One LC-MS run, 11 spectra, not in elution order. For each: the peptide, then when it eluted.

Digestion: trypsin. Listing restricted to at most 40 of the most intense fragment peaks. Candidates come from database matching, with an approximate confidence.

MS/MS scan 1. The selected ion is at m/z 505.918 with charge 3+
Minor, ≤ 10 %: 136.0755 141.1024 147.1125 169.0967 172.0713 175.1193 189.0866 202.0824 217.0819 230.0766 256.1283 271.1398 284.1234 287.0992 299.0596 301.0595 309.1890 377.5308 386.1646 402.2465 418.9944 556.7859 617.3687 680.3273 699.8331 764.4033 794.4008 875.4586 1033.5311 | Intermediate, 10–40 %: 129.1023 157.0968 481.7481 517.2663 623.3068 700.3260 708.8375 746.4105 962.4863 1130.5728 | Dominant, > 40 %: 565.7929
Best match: VGNDPASEESKNLR, probability 99%
Peak labels: {"a2": 129.1023, "int. PA-CO": 141.1024, "b2": 157.0968, "int. PA": 169.0967, "int. GN": 172.0713, "y1": 175.1193, "int. SE-CO": 189.0866, "int. ND-CO": 202.0824, "int. SE": 217.0819, "int. ND": 230.0766, "int. PAS": 256.1283, "b3": 271.1398, "int. DPA": 284.1234, "int. GND": 287.0992, "y5++": 309.1890, "b4": 386.1646, "y3": 402.2465, "y8++": 481.7481, "y9++": 517.2663, "y10-H2O++": 556.7859, "y10++": 565.7929, "y5": 617.3687, "y11++": 623.3068, "y12++": 680.3273, "y13-H2O++": 699.8331, "y13-NH3++": 700.3260, "y13++": 708.8375, "y6": 746.4105, "y7": 875.4586, "y8": 962.4863, "y9": 1033.5311, "y10": 1130.5728}
RT (min): 25.1

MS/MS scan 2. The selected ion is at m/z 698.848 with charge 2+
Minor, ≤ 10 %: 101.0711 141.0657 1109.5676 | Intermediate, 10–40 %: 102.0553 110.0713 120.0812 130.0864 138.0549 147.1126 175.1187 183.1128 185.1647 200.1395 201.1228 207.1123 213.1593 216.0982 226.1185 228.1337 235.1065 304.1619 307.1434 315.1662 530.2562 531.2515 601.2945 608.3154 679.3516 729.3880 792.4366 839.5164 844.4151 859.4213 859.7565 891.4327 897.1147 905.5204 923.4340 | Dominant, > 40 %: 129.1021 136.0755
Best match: GTEGM[Oxidation]ILAAQYAR, probability 99%
Peak labels: {"Imm-Q": 101.0711, "Imm-E": 102.0553, "Imm-Y": 136.0755, "b2-H2O": 141.0657, "y1": 175.1187, "y5": 608.3154, "y6": 679.3516, "y7": 792.4366, "y8": 905.5204, "y10": 1109.5676}
RT (min): 60.8

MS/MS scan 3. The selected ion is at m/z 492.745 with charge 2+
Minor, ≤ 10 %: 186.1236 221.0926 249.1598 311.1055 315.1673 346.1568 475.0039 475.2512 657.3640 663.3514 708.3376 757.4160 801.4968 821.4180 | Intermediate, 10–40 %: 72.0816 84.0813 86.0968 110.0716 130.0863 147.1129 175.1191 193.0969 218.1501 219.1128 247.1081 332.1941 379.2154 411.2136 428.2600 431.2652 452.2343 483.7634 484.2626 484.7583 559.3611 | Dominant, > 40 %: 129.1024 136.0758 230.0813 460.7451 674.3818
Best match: YM[Oxidation]DKVNAK, probability 99%
Peak labels: {"Imm-V": 72.0816, "Imm-K-NH3": 84.0813, "y1-H2O": 129.1024, "y1-NH3": 130.0863, "Imm-Y": 136.0758, "y1": 147.1129, "y2": 218.1501, "b2-CH4SO": 247.1081, "b2": 311.1055, "y3-NH3": 315.1673, "y3": 332.1941, "y7-CH4SO++": 379.2154, "y7++": 411.2136, "y4": 431.2652, "precursor-CH4SO++": 460.7451, "y5": 559.3611, "y6-NH3": 657.3640, "y6": 674.3818, "y7-CH4SO": 757.4160, "y7": 821.4180}
RT (min): 7.6

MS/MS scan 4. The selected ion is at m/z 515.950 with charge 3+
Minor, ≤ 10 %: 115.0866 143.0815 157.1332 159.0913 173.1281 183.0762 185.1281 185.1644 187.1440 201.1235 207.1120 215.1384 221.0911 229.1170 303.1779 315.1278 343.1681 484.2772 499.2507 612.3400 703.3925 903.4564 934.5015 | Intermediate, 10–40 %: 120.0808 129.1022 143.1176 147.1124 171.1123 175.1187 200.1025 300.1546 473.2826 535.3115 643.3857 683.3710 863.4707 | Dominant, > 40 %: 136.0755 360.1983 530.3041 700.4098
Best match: AQDLALAYGLGIGGAR, probability 99%
Peak labels: {"Imm-Y": 136.0755, "int. GL-CO": 143.1176, "int. LA-CO": 157.1332, "int. GL": 171.1123, "y1": 175.1187, "b2-NH3": 183.0762, "int. LA": 185.1281, "b2": 200.1025, "int. DL-CO": 201.1235, "int. YG": 221.0911, "int. DL": 229.1170, "int. DLA": 300.1546, "y3": 303.1779, "b3": 315.1278, "y4-NH3": 343.1681, "y4": 360.1983, "y5": 473.2826, "b5": 499.2507, "y6": 530.3041, "b6": 612.3400, "y7": 643.3857, "b7": 683.3710, "y8": 700.4098, "y9": 863.4707, "b9": 903.4564, "y10": 934.5015}
RT (min): 101.6

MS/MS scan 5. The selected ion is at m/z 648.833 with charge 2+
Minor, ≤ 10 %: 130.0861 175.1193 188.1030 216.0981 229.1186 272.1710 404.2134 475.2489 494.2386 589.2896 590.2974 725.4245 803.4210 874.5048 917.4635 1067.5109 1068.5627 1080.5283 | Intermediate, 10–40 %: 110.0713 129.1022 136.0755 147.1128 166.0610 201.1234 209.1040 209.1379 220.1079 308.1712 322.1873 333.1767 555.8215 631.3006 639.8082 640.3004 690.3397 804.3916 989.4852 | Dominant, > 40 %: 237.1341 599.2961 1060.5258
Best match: VHAGEITNAAGEK, probability 99%
Peak labels: {"Imm-H": 110.0713, "y1-H2O": 129.1022, "y1-NH3": 130.0861, "y1": 147.1128, "int. TN-CO": 188.1030, "int. HA": 209.1040, "a2": 209.1379, "int. TN": 216.0981, "b2": 237.1341, "b3": 308.1712, "y3": 333.1767, "y4": 404.2134, "y5": 475.2489, "b5": 494.2386, "y6": 589.2896, "y12++": 599.2961, "y7": 690.3397, "y8": 803.4210, "b8-H2O": 804.3916, "y10": 989.4852, "y11": 1060.5258}
RT (min): 20.3

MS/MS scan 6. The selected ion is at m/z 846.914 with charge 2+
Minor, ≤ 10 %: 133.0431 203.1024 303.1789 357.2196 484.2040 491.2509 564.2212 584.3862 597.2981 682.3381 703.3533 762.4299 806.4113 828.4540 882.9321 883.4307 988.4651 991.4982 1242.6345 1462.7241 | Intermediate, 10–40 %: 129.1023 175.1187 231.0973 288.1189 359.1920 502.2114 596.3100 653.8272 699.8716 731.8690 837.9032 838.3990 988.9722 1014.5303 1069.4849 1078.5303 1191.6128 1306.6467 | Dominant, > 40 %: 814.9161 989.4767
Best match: TEGVDLSNDKM[Oxidation]ALQR, probability 99%
Peak labels: {"y1": 175.1187, "a2": 203.1024, "b2": 231.0973, "b3": 288.1189, "y2": 303.1789, "b5-H2O": 484.2040, "b5": 502.2114, "y10++": 596.3100, "y11++": 653.8272, "y13-CH4SO++": 699.8716, "y12++": 703.3533, "y13++": 731.8690, "y6": 762.4299, "precursor-CH4SO++": 814.9161, "precursor-H2O++": 837.9032, "precursor-NH3++": 838.3990, "y8": 991.4982, "y9-CH4SO": 1014.5303, "y9": 1078.5303, "y10": 1191.6128, "y11-CH4SO": 1242.6345, "y11": 1306.6467, "y13": 1462.7241}
RT (min): 44.5

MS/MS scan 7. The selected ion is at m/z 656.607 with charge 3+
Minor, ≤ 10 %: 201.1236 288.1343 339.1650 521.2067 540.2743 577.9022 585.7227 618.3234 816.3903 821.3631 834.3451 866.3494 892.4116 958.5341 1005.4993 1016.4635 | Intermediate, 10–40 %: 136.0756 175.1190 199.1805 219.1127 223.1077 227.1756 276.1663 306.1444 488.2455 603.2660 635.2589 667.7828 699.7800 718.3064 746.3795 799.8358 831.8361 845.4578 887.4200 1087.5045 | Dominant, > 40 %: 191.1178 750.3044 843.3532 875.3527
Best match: AFSYTEVEEC[Carbamidomethyl]GC[Carbamidomethyl]M[Oxidation]GRR, probability 99%
Peak labels: {"Imm-Y": 136.0756, "y1": 175.1190, "a2": 191.1178, "b2": 219.1127, "b3-H2O": 288.1343, "b3": 306.1444, "y8++": 521.2067, "y9++": 585.7227, "y10++": 635.2589, "y11-CH4SO++": 667.7828, "y11++": 699.7800, "y12-CH4SO++": 718.3064, "y12++": 750.3044, "y13-CH4SO++": 799.8358, "y13++": 831.8361, "y14-CH4SO++": 843.3532, "y14-H2O++": 866.3494, "y14++": 875.3527}
RT (min): 51.7

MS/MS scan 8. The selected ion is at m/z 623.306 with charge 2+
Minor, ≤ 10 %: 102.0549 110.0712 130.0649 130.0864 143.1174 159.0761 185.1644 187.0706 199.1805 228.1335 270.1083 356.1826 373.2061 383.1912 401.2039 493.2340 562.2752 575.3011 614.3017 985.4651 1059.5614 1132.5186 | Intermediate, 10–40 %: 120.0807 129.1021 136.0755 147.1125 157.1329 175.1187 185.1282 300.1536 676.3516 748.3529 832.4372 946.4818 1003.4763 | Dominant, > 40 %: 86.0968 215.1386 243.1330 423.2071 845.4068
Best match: LEGTPWC[Carbamidomethyl]NLR, probability 99%
Peak labels: {"Imm-L/I": 86.0968, "Imm-E": 102.0549, "int. GT": 159.0761, "y1": 175.1187, "int. EG": 187.0706, "a2": 215.1386, "int. NL": 228.1335, "b2": 243.1330, "b3": 300.1536, "a4": 373.2061, "b4-H2O": 383.1912, "b4": 401.2039, "y6++": 423.2071, "y8-H2O++": 493.2340, "y4": 562.2752, "precursor-H2O++": 614.3017, "y5": 748.3529, "y6": 845.4068, "y8-H2O": 985.4651, "y8": 1003.4763, "y9": 1132.5186}
RT (min): 73.6

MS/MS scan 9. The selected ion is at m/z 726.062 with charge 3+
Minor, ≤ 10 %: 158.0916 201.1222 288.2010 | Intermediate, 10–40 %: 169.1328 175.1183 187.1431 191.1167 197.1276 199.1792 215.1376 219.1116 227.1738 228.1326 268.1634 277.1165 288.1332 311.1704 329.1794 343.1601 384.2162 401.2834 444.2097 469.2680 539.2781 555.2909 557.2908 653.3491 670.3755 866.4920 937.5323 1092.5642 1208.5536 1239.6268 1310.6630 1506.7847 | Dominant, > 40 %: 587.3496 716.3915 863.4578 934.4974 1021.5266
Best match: ITNIDIPVAFASAFEGEIIR, probability 99%
Peak labels: {"y1-NH3": 158.0916, "y1": 175.1183, "a2": 187.1431, "int. AF-CO": 191.1167, "b2-H2O": 197.1276, "int. II-CO": 199.1792, "b2": 215.1376, "int. AF": 219.1116, "int. II": 227.1738, "int. NI": 228.1326, "int. PVA": 268.1634, "int. FE": 277.1165, "y2": 288.2010, "b3-H2O": 311.1704, "b3": 329.1794, "int. NID": 343.1601, "y3": 401.2834, "int. TNID": 444.2097, "b5-H2O": 539.2781, "b5": 557.2908, "y5": 587.3496, "b6-NH3": 653.3491, "b6": 670.3755, "y6": 716.3915, "y7": 863.4578, "b8": 866.4920, "y8": 934.4974, "b9": 937.5323, "y9": 1021.5266, "y10": 1092.5642, "y11": 1239.6268, "y12": 1310.6630, "y14": 1506.7847}
RT (min): 116.8

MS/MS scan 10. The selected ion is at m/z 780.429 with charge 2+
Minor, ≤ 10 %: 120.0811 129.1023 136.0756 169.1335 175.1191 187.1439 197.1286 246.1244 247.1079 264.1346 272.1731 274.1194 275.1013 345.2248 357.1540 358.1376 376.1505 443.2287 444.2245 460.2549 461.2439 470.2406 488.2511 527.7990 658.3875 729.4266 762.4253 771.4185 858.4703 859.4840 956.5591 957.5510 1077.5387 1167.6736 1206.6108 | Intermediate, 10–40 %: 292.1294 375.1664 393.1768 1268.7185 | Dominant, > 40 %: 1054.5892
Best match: QYTIPVEAALEAVR, probability 99%
Peak labels: {"Imm-Y": 136.0756, "int. PV-CO": 169.1335, "y1": 175.1191, "int. PV": 197.1286, "a2": 264.1346, "b2-H2O": 274.1194, "b2-NH3": 275.1013, "b2": 292.1294, "y3": 345.2248, "b3-H2O": 375.1664, "b3-NH3": 376.1505, "b3": 393.1768, "b4-H2O": 488.2511, "y10++": 527.7990, "y6": 658.3875, "y7": 729.4266, "precursor-H2O++": 771.4185, "y8": 858.4703, "y10": 1054.5892, "y11": 1167.6736, "y12": 1268.7185}
RT (min): 106.2

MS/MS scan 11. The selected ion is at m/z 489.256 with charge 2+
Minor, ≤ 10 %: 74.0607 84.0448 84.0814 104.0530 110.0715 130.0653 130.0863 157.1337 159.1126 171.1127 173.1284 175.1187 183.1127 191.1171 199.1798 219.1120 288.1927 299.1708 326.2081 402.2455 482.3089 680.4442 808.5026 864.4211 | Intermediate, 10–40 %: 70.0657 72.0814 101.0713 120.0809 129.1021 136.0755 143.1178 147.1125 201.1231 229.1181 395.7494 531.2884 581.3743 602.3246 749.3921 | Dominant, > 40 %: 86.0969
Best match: LDFAELNR, probability 99%
Peak labels: {"Imm-E-H2O": 84.0448, "Imm-L/I": 86.0969, "Imm-F": 120.0809, "y1": 175.1187, "int. FA-CO": 191.1171, "a2": 201.1231, "int. FA": 219.1120, "b2": 229.1181, "y3": 402.2455, "y4": 531.2884, "y5": 602.3246, "y6": 749.3921, "y7": 864.4211}
RT (min): 73.7